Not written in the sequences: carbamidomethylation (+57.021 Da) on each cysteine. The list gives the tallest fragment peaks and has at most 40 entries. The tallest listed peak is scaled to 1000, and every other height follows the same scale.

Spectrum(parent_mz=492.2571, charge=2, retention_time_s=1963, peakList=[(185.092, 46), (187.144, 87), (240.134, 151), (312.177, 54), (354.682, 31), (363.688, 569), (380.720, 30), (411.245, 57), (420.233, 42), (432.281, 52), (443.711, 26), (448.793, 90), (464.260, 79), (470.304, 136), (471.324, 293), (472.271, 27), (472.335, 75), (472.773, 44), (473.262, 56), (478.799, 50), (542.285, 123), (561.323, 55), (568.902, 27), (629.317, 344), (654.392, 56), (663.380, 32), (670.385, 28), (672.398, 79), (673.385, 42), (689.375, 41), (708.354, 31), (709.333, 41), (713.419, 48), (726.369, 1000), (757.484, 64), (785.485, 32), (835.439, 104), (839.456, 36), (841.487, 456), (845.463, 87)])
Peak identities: 312.177 = y2 +HR, 411.245 = y3 +V, 542.285 = y4 +M, 629.317 = y5 +S, 726.369 = y6 +P, 363.688 = y6++, 839.456 = y7 +L, 420.233 = y7++, 708.354 = y6-H2O, 354.682 = y6-H2O++, 240.134 = b2-H2O, 185.092 = int PS
Peptide matches:
1. (carb)-TLPSMVHR [0.99]
Precursor mass error: -2.2 ppm; Source protein: ADP-ribosylation factor GTPase-activating protein 1 (ARFGAP1, Q8N6T3); Position in protein: 141-148; Protein's organism: Homo sapiens; Precursor neutral mass: 982.500 Da; Residues whose order the peaks leave open: H7-R8

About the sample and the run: Taxon: Homo sapiens. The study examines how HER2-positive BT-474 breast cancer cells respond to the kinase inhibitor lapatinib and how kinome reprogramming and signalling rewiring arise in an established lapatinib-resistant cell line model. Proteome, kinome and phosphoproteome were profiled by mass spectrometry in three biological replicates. The digestion used trypsin. Fragmentation technique: HCD.